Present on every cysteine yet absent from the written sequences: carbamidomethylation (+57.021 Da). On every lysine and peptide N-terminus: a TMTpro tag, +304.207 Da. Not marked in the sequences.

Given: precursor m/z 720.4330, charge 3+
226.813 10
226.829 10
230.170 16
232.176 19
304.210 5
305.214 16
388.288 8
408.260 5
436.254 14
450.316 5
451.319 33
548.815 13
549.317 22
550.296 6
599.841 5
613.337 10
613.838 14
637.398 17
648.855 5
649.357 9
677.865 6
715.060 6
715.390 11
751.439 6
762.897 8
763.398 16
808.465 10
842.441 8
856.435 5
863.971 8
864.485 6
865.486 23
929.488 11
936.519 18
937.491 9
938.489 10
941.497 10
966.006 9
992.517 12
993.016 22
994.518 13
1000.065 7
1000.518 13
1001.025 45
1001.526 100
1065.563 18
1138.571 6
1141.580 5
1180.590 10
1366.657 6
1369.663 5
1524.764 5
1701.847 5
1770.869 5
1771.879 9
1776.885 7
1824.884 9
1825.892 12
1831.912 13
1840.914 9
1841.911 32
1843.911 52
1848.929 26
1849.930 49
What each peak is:
- y1, 451.319
- y4, 808.465
- cleaved tag, 305.214
Possible identities:
- KNLQSTADLEK, 0.60
Observed mass: 2158.277 Da
Apparently also in the isolation window: MNKDEAGGNWK, 3+, precursor 721.40. Ions: b2 550.296, y2 637.398, y3 751.439, y5 865.486, y6 936.519, y7 1065.563, y8 1180.590

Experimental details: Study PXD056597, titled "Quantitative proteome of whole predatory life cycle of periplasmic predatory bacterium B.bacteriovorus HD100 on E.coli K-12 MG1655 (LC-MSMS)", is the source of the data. The sample was taken from Bdellovibrio bacteriovorus HD100. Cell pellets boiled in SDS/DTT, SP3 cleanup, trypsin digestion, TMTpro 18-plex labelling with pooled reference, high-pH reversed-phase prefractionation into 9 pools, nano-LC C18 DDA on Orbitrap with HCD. Enzyme: trypsin. Instrument | Orbitrap Fusion Lumos.